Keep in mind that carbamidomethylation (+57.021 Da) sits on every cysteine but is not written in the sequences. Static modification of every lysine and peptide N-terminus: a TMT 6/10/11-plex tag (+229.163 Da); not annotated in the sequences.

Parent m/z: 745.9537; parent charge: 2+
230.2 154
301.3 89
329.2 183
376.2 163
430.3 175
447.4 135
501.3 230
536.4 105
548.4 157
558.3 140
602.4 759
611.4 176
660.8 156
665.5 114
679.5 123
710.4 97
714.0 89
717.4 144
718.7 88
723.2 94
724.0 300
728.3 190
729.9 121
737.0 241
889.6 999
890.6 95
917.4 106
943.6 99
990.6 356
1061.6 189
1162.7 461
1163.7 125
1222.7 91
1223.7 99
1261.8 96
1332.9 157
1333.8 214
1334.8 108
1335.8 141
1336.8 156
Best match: VTATPLMTAK, confident
Molecular formula: C61[13C]8H121N13[15N]2O18S | Precursor mass error: -1.0 ppm | Source protein: Pre-rRNA-processing protein TSR2 homolog (Tsr2, Q8C8T8) | Protein's organism: Mus musculus | Order not shown by the fragments: P5-L6
Annotation: 376.2 [y1], 447.4 [y2], 548.4 [y3], 679.5 [y4], 889.6 [y6], 990.6 [y7], 1061.6 [y8], 1162.7 [y9], 329.2 [b1], 430.3 [b2], 501.3 [b3], 602.4 [b4], 943.6 [b7], 301.3 [a1], 737.0 [parent-H2O²⁺], 890.6 [y6+i], 1163.7 [y9+i]

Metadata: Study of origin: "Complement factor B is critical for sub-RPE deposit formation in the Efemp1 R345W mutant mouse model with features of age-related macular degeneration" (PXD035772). The origin of the sample is Mus musculus. Proteolysis: trypsin. The instrument was Orbitrap Fusion Lumos, and the fragmentation method was CID. Fragments were measured at unit resolution, so match them within 0.5 m/z.